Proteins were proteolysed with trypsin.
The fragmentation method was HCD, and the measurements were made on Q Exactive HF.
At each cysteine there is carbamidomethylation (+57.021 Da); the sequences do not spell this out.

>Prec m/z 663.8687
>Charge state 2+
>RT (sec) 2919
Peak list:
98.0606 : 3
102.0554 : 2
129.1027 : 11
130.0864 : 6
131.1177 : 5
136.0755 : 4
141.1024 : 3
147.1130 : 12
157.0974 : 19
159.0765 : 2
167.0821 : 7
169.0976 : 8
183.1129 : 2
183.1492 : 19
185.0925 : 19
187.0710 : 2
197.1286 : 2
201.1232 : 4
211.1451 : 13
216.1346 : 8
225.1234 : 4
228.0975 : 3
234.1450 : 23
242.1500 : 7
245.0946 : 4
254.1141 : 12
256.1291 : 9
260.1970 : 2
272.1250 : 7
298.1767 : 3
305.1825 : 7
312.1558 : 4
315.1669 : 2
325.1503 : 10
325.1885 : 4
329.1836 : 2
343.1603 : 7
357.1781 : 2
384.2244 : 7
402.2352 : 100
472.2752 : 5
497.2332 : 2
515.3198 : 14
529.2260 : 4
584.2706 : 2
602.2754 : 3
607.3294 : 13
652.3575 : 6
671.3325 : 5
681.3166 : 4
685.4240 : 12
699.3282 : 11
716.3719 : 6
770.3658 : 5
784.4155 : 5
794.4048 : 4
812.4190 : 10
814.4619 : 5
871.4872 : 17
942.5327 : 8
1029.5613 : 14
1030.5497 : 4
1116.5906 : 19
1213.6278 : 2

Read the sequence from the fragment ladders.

From precursor m/z 663.8687 and charge 2+, the neutral mass comes to 1325.723 Da.

y series | from C-terminus | start H2O + H+ (19.018):
y1 147.1130: +128.0952 = K
y2 234.1450: +87.0320 = S
y3 305.1825: +71.0375 = A
y4 402.2352: +97.0527 = P
y5 515.3198: +113.0846 = L/I
y7 685.4240: +170.1042 = tentatively A + V, or G + L/I, order unknown
y8 814.4619: +129.0379 = E
y9 871.4872: +57.0253 = G
y10 942.5327: +71.0455 = A
y11 1029.5613: +87.0286 = S
y12 1116.5906: +87.0293 = S
y13 1213.6278: +97.0372 = P
MH+ minus the last y ion: 113.10 = L/I

Reading from the N-terminal end, the b series starts at a proton (1.007):
b2 211.1451: +210.1378 = tentatively L/I + P, order unknown
b3 298.1767: +87.0316 = S
b(n) 699.3282: +401.1515 = a gap, not read here
b(n) 812.4190: +113.0908 = L/I

b 699.3282 plus y 685.4240 differs from the neutral mass plus two protons by 57.01 = G

Assigned peptide IPSSAGEGLLPASK, theoretical mass 1325.719 Da. Caveat: nothing in these steps tells L from I.

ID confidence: high
Annotated peaks: 102.06 = immonium E, 129.10 = y(1)-H2O, 130.09 = y(1)-NH3, 141.10 = PA-CO internal, 147.11 = y(1), 157.10 = PS-CO internal, 159.08 = SA internal, 167.08 = PS-H2O internal, 169.10 = PA internal, 183.15 = a(2), 185.09 = PS internal, 187.07 = GE internal, 211.15 = b(2), 216.13 = y(2)-H2O, 234.15 = y(2), 254.11 = PSS-H2O internal, 256.13 = PAS internal, 272.13 = PSS internal, 298.18 = b(3), 305.18 = y(3), 343.16 = PSSA internal, 357.18 = GEGL internal, 384.22 = y(4)-H2O, 402.24 = y(4), 515.32 = y(5), 529.23 = PSSAGE internal, 607.33 = y(13)++, 671.33 = a(8), 681.32 = b(8)-H2O, 685.42 = y(7), 699.33 = b(8), 784.42 = a(9), 794.40 = b(9)-H2O, 812.42 = b(9), 814.46 = y(8), 871.49 = y(9), 942.53 = y(10), 1029.56 = y(11), 1116.59 = y(12), 1213.63 = y(13)